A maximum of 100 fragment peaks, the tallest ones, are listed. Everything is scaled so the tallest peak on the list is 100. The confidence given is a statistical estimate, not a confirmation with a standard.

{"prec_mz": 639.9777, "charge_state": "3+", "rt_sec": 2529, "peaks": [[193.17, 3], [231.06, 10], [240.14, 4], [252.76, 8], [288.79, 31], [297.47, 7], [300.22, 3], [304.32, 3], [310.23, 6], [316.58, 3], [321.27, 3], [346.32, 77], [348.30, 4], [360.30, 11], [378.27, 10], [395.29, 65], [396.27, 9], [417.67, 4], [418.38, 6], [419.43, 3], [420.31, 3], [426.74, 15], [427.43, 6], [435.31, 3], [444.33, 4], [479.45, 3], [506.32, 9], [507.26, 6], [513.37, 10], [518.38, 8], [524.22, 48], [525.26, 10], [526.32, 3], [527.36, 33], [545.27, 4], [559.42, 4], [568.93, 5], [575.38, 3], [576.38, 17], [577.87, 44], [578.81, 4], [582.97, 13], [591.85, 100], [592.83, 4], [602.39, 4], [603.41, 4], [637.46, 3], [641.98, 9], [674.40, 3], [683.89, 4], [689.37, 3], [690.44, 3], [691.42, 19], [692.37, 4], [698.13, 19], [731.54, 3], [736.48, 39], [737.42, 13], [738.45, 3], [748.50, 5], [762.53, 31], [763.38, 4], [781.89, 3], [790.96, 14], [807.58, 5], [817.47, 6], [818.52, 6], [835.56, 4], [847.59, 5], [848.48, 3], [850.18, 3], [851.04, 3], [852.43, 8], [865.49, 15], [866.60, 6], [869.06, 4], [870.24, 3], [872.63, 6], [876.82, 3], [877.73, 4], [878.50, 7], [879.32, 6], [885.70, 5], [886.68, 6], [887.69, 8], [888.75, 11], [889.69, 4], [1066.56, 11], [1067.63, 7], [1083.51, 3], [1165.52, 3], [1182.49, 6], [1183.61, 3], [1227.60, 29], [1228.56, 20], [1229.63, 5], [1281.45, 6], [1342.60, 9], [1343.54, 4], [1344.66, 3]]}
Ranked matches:
  [+304.2054]-RDDGSW[+31.9898]EVIEGYR (confidence 0.90)
Elemental formula: C75[13C]7H124N23[15N]O29; Theoretical neutral mass: 1916.9171 Da; Matched intensity: 67%; Bond coverage: 12 of 12; From protein: Glutamate dehydrogenase 1, mitochondrial (Glud1, P10860); Position in protein: 124-136
Peak labels:
ion	m/z
b1++	231.06
b2++	288.79
b3++	346.32
y3-NH3+	378.27
y3+	395.29
y3+ M+1	396.27
y4-H2O+	506.32
y4+	524.22
y4+ M+1	525.26
b6++	527.36
b2+	576.38
b7-H2O++	582.97
b7++	591.85
y5+	637.46
b3-NH3+	674.40
b3+	691.42
b3+ M+1	692.37
b9++	698.13
y6+	736.48
y6+ M+1	737.42
b4+	748.50
b10++	762.53
b11++	790.96
b5-H2O+	817.47
b5+	835.56
y7+	865.49
y7+ M+1	866.60
b12++	872.63
y8-NH3+	1066.56
y8-NH3+ M+1	1067.63
y8+	1083.51
b7+	1182.49
b7+ M+1	1183.61
y10+	1227.60
y10+ M+1	1228.56
y11+	1342.60
y11+ M+1	1343.54

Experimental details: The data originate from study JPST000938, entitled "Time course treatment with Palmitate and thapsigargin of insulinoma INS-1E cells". Sample source (organism): Rattus rattus. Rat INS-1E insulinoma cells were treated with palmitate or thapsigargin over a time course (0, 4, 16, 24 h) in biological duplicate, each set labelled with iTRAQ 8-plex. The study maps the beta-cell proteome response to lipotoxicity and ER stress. Conditions of this sample: material: INS-1E insulinoma cells; strain: INS-1E. Enzyme: trypsin. Instrument: LTQ Orbitrap Velos; fragmentation: CID. Fragment masses are of low resolution, good to about 0.5 m/z.